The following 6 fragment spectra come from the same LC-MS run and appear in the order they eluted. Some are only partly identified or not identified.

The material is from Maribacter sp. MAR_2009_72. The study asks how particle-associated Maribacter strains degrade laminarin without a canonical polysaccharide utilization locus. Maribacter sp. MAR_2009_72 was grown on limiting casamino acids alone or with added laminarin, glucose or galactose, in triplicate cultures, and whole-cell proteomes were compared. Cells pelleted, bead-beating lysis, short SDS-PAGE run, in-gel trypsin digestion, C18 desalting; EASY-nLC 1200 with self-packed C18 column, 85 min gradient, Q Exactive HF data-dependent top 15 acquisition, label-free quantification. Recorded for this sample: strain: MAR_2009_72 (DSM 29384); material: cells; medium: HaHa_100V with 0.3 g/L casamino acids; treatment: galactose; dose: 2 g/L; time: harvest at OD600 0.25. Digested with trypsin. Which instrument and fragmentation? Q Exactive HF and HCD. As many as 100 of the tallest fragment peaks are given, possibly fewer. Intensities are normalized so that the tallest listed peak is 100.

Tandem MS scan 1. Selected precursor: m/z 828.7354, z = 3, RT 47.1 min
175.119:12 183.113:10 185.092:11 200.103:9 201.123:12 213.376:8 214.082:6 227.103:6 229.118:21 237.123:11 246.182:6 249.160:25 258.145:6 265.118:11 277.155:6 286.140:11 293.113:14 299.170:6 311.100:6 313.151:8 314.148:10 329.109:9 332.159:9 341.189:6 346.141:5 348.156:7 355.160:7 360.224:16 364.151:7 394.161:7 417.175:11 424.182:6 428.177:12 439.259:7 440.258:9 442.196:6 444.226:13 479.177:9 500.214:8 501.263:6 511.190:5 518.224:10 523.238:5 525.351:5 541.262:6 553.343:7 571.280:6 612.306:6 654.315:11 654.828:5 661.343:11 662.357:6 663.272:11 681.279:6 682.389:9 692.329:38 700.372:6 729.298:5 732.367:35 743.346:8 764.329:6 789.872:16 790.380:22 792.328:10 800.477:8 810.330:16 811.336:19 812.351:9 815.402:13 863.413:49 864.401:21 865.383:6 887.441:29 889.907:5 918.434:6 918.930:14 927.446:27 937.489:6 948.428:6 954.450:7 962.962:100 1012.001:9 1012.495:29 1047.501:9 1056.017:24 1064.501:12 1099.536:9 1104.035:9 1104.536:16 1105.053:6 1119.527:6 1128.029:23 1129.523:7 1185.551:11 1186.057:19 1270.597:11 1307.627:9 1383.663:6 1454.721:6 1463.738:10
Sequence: LDGSSVAQFDGVSRPYSNAGDNVK as its M+1 isotope, almost certain, 99%
Modified residues: none; Bond coverage: 14 of 23
Identified fragments: {"internal AQ": 200.103, "a2": 201.123, "b2": 229.118, "y2": 246.182, "a3": 258.145, "b3": 286.140, "internal VAQ": 299.170, "internal PYS": 348.156, "b4-H2O": 355.160, "y3": 360.224, "internal VSRP": 440.258, "b5-H2O": 442.196, "b6-H2O": 541.262, "b7-H2O": 612.306, "y12++": 654.315, "y14++": 732.367, "y15++": 789.872, "y15++ iso1": 790.380, "y16++": 863.413, "b9-H2O": 887.441, "y17-H2O++": 918.434, "y17-NH3++": 918.930, "y17++": 927.446, "y18-NH3++": 954.450, "y18++": 962.962, "y19++": 1012.495, "y20-NH3++": 1047.501, "y20++": 1056.017, "y10": 1064.501, "y21++": 1099.536, "b22++": 1119.527, "y22++": 1128.029, "y23++": 1185.551, "y23++ iso1": 1186.057, "y12": 1307.627, "y14": 1463.738}

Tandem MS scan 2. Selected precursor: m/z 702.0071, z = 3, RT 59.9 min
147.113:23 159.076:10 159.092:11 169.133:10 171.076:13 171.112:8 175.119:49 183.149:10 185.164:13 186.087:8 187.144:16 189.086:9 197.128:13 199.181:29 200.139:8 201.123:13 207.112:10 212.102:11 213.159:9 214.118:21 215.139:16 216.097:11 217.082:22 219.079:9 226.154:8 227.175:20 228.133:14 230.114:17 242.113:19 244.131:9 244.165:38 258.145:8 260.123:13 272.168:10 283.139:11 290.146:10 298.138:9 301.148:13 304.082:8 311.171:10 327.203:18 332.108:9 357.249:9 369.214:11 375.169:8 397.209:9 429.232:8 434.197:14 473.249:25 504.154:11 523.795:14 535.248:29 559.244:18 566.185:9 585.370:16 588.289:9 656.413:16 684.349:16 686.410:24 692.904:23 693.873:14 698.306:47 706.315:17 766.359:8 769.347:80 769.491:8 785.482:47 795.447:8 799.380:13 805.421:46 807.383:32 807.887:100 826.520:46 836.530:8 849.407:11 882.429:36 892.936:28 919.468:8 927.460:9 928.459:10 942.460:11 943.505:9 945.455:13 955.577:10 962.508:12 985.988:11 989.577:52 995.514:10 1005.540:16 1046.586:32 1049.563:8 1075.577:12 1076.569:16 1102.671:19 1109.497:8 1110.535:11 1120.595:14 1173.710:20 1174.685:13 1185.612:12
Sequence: SATIGSYANQDLIAYTSGDR as its M+1 isotope, highly likely, 95%
Modified residues: none; Bond coverage: 11 of 19
Identified fragments: {"b2": 159.076, "y1": 175.119, "b3-H2O": 242.113, "b3": 260.123, "y2": 290.146, "y4": 434.197, "y5": 535.248, "y6": 698.306, "y7": 769.347, "y8": 882.429, "y9": 995.514, "y10": 1110.535}

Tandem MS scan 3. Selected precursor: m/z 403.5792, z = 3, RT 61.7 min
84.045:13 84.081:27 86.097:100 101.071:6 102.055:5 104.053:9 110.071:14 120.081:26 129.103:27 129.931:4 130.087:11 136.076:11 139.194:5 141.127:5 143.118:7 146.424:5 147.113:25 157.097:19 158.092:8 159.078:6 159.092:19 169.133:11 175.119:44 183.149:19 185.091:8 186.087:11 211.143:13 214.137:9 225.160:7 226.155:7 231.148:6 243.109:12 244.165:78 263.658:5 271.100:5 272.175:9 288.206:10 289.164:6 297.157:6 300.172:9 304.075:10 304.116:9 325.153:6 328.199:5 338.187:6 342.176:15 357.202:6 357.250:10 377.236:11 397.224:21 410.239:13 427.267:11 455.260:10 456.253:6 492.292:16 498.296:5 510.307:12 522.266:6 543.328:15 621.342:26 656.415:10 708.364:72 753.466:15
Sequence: VGQGLPLWLPK as its M+1 isotope, almost certain, 99%
Modified residues: none; Bond coverage: 8 of 10
Identified fragments: {"imm Q-NH3": 84.045, "imm K-NH3": 84.081, "imm L/I": 86.097, "imm Q": 101.071, "a2": 129.103, "y1-NH3": 130.087, "y1": 147.113, "b2": 157.097, "internal GQ-CO": 158.092, "imm W": 159.092, "internal LP-CO": 183.149, "internal GQ": 186.087, "internal LP": 211.143, "y2-H2O": 226.155, "internal GQG": 243.109, "y2": 244.165, "internal LW-CO": 272.175, "internal LW": 300.172, "b4-NH3": 325.153, "b4": 342.176, "y3": 357.250, "y6++": 377.236, "internal PLW": 397.224, "a5": 427.267, "b5": 455.260, "internal LPLW": 510.307, "y4": 543.328, "y5": 656.415, "y6": 753.466}

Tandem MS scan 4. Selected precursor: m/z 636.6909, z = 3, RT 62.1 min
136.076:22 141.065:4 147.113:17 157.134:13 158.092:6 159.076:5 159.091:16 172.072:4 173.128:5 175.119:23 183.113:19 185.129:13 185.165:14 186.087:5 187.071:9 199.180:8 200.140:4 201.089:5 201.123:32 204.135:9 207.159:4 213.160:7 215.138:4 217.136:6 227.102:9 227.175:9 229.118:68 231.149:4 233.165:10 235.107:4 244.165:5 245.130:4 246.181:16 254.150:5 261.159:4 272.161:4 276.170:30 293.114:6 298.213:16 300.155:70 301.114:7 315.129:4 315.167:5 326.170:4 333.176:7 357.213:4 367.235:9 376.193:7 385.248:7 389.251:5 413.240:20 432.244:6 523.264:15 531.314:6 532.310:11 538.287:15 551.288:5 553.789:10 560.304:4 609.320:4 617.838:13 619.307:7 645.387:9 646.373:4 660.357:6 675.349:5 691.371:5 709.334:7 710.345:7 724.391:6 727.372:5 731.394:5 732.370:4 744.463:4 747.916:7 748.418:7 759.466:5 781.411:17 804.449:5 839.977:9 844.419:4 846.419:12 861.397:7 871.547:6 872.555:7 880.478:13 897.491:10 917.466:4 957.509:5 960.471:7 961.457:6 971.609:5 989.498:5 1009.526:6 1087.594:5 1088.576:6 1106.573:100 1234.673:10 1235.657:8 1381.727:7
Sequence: IDALLFKPEVGSVYEVK as its M+1 isotope, almost certain, 99%
Modified residues: none; Bond coverage: 14 of 16
Identified fragments: {"imm Y": 136.076, "y1": 147.113, "internal AL-CO": 157.134, "internal DA-CO": 159.076, "internal AL": 185.129, "internal DA": 187.071, "internal LL-CO": 199.180, "a2": 201.123, "internal PE": 227.102, "internal LL": 227.175, "b2": 229.118, "internal LF-CO": 233.165, "y2": 246.181, "internal LF": 261.159, "a3": 272.161, "internal FK": 276.170, "internal YE": 293.114, "internal ALL": 298.213, "b3": 300.155, "internal PEV": 326.170, "y3-H2O": 357.213, "b4": 413.240, "y4": 538.287, "y10++": 553.789, "y11-NH3++": 609.320, "y11++": 617.838, "y12++": 691.371, "y6": 724.391, "y13++": 747.916, "y13++ iso1": 748.418, "y7": 781.411, "y14++": 804.449, "y15++": 839.977, "y8": 880.478, "y16++": 897.491, "y9": 1009.526, "y10": 1106.573, "y11": 1234.673, "y12": 1381.727}

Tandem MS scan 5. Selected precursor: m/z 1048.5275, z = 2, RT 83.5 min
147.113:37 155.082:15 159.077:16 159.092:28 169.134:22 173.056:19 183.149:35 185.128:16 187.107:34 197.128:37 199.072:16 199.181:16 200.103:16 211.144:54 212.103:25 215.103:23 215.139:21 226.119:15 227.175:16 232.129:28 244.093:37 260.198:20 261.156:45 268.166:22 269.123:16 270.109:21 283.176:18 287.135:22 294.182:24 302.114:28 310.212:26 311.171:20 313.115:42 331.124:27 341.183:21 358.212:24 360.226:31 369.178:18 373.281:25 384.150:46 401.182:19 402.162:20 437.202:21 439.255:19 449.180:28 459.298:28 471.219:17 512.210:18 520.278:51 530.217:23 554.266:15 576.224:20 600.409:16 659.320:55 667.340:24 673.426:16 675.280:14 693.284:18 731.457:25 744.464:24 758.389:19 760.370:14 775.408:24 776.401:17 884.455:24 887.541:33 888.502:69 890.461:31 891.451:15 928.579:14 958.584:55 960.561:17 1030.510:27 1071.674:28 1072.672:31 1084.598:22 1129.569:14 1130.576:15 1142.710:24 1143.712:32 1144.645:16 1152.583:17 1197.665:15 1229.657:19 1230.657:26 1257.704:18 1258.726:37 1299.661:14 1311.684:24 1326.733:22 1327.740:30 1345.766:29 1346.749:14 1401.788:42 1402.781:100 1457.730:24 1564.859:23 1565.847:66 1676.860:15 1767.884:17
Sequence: DGASAQYGSDAIAGVMNIILK as its M+2 isotope, almost certain, 99%
Modified residues: none; Bond coverage: 16 of 20
Identified fragments: {"y1": 147.113, "b2": 173.056, "b3": 244.093, "y2": 260.198, "internal SAQ-H2O": 269.123, "internal SAQ": 287.135, "b4-H2O": 313.115, "b4": 331.124, "y3": 373.281, "b5-H2O": 384.150, "b5": 402.162, "b6-H2O": 512.210, "b6": 530.217, "y5": 600.409, "b7-H2O": 675.280, "b7": 693.284, "y6": 731.457, "y8": 887.541, "y9": 958.584, "y10": 1071.674, "y10 iso1": 1072.672, "y11": 1142.710, "y11 iso1": 1143.712, "y12": 1257.704, "y13-H2O": 1326.733, "y13-NH3": 1327.740, "y14": 1401.788, "y14 iso1": 1402.781, "y15": 1564.859}

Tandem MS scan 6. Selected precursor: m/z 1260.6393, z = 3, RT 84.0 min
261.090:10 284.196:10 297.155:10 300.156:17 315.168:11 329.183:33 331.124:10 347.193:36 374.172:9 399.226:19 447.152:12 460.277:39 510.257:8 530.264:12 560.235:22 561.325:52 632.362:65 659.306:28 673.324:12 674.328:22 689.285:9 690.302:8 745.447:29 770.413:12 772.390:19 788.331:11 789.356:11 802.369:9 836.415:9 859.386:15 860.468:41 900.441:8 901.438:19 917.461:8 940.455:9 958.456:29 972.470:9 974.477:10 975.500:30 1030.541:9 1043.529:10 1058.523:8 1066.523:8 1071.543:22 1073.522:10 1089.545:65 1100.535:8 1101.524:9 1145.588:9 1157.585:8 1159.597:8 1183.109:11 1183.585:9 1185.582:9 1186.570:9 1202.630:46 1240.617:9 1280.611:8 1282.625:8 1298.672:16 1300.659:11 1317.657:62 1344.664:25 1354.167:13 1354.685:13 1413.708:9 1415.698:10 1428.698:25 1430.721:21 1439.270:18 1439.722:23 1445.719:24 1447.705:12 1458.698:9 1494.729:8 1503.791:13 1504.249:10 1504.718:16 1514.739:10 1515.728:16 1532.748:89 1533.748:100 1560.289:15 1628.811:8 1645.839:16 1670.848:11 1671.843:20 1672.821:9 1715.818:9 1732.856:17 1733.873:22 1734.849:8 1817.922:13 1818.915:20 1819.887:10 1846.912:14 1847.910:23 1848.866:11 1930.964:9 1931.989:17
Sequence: VLADMELEGINLDKEFLN[Deamidated]SLSQDLNDDIATLEAK as its M+2 isotope, about even, 55%; else VLADMELEGINLDKEFLNSLSQDLNDDIATLEAK as its M+3 isotope, less likely, 20%; else VLADMELEGIN[Deamidated]LDKEFLNSLSQDLNDDIATLEAK as its M+2 isotope, less likely, 15%
Identified fragments (best match): {"internal ME": 261.090, "b3": 284.196, "internal LAD": 300.156, "y3-H2O": 329.183, "internal SQD": 331.124, "y3": 347.193, "internal MEL": 374.172, "b4": 399.226, "internal ADME": 447.152, "y4": 460.277, "b5": 530.264, "y5": 561.325, "y6": 632.362, "b6": 659.306, "y7": 745.447, "b7": 772.390, "y8": 860.468, "b16-H2O++": 900.441, "b8": 901.438, "b9-H2O": 940.455, "b9": 958.456, "y18-NH3++": 972.470, "y9": 975.500, "b19-NH3++": 1058.523, "b10": 1071.543, "y10": 1089.545, "a11": 1157.585, "y21++": 1183.109, "b11": 1185.582, "y11": 1202.630, "y22++": 1240.617, "b12": 1298.672, "y12": 1317.657, "y24++": 1354.167, "b13": 1413.708, "y13-NH3": 1428.698, "y26-NH3++": 1430.721, "y13": 1445.719, "y27-H2O++": 1494.729, "y14-H2O": 1514.739, "y14-NH3": 1515.728, "y14": 1532.748, "y14 iso1": 1533.748, "y28++": 1560.289, "y15-NH3": 1628.811, "y15": 1645.839, "b15": 1670.848, "b15 iso1": 1671.843, "y16-NH3": 1715.818, "y16": 1732.856, "y16 iso1": 1733.873, "b16": 1817.922, "b16 iso1": 1818.915, "y17": 1847.910, "b17": 1930.964}